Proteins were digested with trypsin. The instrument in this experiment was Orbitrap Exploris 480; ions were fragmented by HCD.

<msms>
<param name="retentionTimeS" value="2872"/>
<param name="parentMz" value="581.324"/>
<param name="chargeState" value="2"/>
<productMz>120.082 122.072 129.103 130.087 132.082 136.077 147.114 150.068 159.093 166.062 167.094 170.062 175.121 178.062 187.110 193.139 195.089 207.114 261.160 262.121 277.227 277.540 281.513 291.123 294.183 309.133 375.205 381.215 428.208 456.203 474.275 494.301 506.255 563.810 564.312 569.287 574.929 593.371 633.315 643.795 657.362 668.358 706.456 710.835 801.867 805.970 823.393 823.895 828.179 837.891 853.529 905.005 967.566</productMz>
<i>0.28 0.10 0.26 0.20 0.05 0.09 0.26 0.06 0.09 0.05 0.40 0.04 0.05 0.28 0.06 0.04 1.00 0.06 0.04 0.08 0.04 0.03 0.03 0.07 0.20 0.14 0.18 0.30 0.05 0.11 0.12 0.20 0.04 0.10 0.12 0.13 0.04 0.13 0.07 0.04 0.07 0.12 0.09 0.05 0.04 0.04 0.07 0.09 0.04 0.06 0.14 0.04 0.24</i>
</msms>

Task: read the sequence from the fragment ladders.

Precursor m/z 581.324, charge 2+, neutral mass 1160.633 Da.

y series from the C-terminal end, starting value H2O + H+ (19.018):
y1 147.114: +128.096 = K
y2 294.183: +147.069 = F
y3 381.215: +87.032 = S
y4 494.301: +113.086 = L/I
y5 593.371: +99.070 = V
y6 706.456: +113.085 = L/I
y7 853.529: +147.073 = F
y8 967.566: +114.037 = N
From the last y ion to the whole peptide (MH+): 194.07 = a gap that may be G + H (this step gives no order)

We read the b series from the N-terminus, starting from a proton (1.007):
b2 195.089: +194.082 = a gap that may be G + H (this step gives no order)
b3 309.133: +114.044 = N
b4 456.203: +147.070 = F
b5 569.287: +113.084 = L/I
b6 668.358: +99.071 = V

Sequence with mass gaps: [gap 194.082]NFLVLSFK. I and L are not distinguished.

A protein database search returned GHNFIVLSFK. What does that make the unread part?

GH weighs 194.080, for the gap of 194.082.
The peptide's calculated mass is 1160.634 Da.

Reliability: 0.99
Fragment assignments:
120.08  imm. F
129.10  y1-H2O+
130.09  y1-NH3+
147.11  y1+
167.09  a2+
195.09  b2+
261.16  int(FI)
262.12  int(NF)
291.12  b3-H2O+
294.18  y2+
309.13  b3+
375.21  int(NFI)
381.22  y3+
428.21  a4+
456.20  b4+
474.28  int(NFIV)
494.30  y4+
569.29  b5+
593.37  y5+
668.36  b6+
706.46  y6+
853.53  y7+
967.57  y8+